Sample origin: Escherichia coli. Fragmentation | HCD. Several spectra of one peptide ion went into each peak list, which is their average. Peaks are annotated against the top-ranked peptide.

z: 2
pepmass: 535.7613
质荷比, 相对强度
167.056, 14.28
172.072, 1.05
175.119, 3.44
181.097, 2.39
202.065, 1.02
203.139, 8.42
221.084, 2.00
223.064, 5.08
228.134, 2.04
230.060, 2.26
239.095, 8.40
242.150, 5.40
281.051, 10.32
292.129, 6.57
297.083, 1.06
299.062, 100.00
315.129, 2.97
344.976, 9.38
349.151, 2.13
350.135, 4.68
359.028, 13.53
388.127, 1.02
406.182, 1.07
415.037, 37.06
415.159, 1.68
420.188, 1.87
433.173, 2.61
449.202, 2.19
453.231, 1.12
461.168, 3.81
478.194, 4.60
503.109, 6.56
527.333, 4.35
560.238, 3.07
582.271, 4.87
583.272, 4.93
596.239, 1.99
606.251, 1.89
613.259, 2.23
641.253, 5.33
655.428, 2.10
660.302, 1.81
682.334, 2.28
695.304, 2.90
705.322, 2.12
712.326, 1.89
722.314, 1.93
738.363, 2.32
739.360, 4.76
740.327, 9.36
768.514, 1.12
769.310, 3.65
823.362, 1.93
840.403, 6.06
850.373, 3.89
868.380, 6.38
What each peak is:
203.139 → y2 +LA
292.129 → b2 +YQ
349.151 → b3 +G
478.194 → b4 +E
641.253 → b5 +Y
740.327 → b6 +V
868.380 → b8 +AG
242.150 → y3-H2O
461.168 → b4-NH3
722.314 → b6-H2O
850.373 → b8-H2O
613.259 → a5
712.326 → a6
Sequence: YQGEYVAGLA
Chance of being right: 90%
Monoisotopic mass: 1069.5080 Da
Intensity explained: 18%
Cleavages seen: 6 of 9
Source protein: NAD(P)H dehydrogenase (quinone) (wrbA, P0A8G6)
Position in protein: 184-193
Residues the ladder does not order: Y1-Q2, A7-G8, L9-A10